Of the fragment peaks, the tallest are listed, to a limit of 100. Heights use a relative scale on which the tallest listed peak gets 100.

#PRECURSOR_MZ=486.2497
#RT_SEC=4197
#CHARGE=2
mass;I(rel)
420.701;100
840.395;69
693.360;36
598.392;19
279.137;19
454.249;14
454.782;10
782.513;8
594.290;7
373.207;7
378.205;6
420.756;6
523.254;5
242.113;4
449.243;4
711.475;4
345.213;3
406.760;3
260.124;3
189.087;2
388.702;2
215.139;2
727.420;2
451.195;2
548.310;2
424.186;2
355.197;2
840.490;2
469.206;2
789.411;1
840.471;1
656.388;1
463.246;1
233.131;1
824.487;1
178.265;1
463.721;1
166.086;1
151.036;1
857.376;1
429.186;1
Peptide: YPYVAVM[Oxidation]L (confidence 0.99)
Modifications: oxidation on M7; Theoretical neutral mass: 970.4834 Da; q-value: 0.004; Protein match: COMM domain-containing protein 6 (COMMD6, Q7Z4G1); Protein positions: 40-47; Observed mass: 970.485 Da; Residues the ladder does not order: Y1-Y3
Ions assigned: 279.137 y2, 378.205 y3, 449.243 y4, 548.310 y5, 424.186 b3, 523.254 b4, 594.290 b5, 693.360 b6, 840.395 b7, 215.139 y2-CH4SO, 233.131 a2, 454.249 precursor-CH4SO^2

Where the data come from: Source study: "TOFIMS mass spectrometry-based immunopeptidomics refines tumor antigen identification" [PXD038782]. Organism: Homo sapiens. The study implements ion mobility timsTOF mass spectrometry for immunopeptidomics of HLA-presented peptides and compares it with orbitrap-based immunopeptidomics on benign and malignant primary samples of solid tissue and hematological origin. Benign tissue immunopeptidomes were used to build reference databases and to identify tumor antigens. Sample conditions: extract: HLA ligand immunoaffinity purification; method: Orbitrap Fusion Lumos DDA. A protease was not used on the sample before the peptides were measured. Note that fragmentation was by CID.